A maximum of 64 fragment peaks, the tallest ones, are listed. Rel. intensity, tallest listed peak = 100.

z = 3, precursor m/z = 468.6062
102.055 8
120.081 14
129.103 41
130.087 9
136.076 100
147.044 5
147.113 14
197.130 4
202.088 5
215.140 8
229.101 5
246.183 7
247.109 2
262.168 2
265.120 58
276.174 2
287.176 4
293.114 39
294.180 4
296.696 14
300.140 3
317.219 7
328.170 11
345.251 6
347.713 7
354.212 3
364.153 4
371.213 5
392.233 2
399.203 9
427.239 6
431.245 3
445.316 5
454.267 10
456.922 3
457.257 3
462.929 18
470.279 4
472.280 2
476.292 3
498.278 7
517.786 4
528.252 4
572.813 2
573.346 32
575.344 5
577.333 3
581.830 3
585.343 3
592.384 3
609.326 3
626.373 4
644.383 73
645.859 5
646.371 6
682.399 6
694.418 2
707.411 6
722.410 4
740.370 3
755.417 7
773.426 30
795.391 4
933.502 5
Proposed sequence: LHRPAFPYKFK, probability 95%
Monoisotopic mass: 1402.7874 Da | Share of listed intensity explained: 34% | Bond coverage: 7 of 10 | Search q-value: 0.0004 | Observed mass: 1402.797 Da | Residues the ladder does not order: R3-A5, Y8-K9
Ions assigned: [(120.081, "immonium F"), (129.103, "y1-H2O"), (130.087, "y1-NH3"), (136.076, "immonium Y"), (147.113, "y1"), (276.174, "y2-H2O"), (294.180, "y2"), (462.929, "precursor-NH3+++"), (575.344, "b5"), (577.333, "y9++"), (585.343, "y4"), (645.859, "y10++"), (682.399, "y5"), (694.418, "a6"), (722.410, "b6")]

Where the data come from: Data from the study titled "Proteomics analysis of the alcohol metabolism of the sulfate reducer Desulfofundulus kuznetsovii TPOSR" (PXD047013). This sample is of Desulfofundulus sp. TPOSR origin. Sample conditions: strain: TPOSR (DSM 110707); genome: GCF_011393055.1; material: cells; treatment: methanol (20 mM) as electron donor; time: mid-exponential phase. Enzyme used for proteolysis: trypsin. Instrument used: Orbitrap Exploris 480. Fragmentation used: HCD.